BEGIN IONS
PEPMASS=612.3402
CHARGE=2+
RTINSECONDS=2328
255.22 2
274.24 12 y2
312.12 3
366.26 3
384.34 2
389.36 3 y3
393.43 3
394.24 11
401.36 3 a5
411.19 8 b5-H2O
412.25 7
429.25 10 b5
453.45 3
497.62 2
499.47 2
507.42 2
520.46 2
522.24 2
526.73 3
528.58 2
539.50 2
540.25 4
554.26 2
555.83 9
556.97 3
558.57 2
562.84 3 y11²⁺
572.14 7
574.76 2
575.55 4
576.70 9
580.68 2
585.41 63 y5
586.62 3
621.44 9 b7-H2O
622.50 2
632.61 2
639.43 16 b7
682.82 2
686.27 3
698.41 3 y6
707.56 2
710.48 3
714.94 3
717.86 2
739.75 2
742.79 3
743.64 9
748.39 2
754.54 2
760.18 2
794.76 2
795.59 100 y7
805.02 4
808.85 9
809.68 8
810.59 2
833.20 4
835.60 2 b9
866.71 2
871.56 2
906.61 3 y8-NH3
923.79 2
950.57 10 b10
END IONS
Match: VGGSQPIPVDVR, secure, 99%
Modifications: none | Chemical formula: C53H90N16O17 | Monoisotopic mass: 1222.6670 Da | Intensity explained: 59% | Bonds covered: 6 of 11 | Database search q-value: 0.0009 | Measured neutral mass: 1222.666 Da | Residues the ladder does not order: G2-Q5, P8-V9, V11-R12

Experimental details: The peptides come from proteins digested with trypsin. Fragments were measured at unit resolution, so match them within 0.5 m/z.